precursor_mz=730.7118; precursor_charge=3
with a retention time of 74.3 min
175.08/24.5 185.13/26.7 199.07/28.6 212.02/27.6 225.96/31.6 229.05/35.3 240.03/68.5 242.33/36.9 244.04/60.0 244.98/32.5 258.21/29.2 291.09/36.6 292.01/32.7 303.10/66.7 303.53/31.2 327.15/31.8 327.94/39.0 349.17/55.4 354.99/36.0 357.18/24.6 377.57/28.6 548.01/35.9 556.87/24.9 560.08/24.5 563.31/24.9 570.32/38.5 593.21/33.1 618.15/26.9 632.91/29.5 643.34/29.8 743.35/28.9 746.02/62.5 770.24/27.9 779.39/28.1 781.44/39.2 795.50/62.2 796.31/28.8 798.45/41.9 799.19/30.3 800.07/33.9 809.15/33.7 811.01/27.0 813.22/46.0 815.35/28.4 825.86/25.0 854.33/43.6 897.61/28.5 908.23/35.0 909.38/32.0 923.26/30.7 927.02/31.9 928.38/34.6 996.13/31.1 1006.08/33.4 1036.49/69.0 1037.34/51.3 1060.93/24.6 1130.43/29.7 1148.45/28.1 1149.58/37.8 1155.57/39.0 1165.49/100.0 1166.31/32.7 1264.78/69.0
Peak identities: [(175.08, "y1 +R"), (349.17, "y3 +SS"), (795.50, "y6 +MEW"), (1036.49, "y8 +QL"), (1165.49, "y9 +E"), (258.21, "b2 +KE"), (798.45, "b7"), (781.44, "b7-NH3"), (632.91, "y10^2+ or b11-H2O^2+"), (796.31, "y6 isotope"), (1037.34, "y8 isotope"), (1166.31, "y9 isotope")]
Ranked matches:
#1 KENLLAEKVEQLMEWSSR - 99%
Chemical formula: C95H156N26O31S | Calculated mass: 2189.1151 Da | Intensity explained: 24% | Cleavages seen: 7 of 17 | Source protein: Dolichyl-diphosphooligosaccharide--protein glycosyltransferase subunit TUSC3 (TUSC3, Q13454) | Neutral mass: 2189.114 Da

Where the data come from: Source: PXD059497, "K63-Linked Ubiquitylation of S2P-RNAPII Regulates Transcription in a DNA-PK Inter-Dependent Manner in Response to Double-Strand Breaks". Organism(s): Homo sapiens. Experimental condition: strain: U2OS; material: cell lysate immunoprecipitate; treatment: neocarzinostatin; time: 2 h; antibody: S2P-RNAPII; extract: immunoprecipitation, on-bead digestion. The protease here was trypsin. How were the spectra acquired? On Orbitrap Fusion Lumos, using HCD. MS2 resolution: low (0.5 m/z tolerance).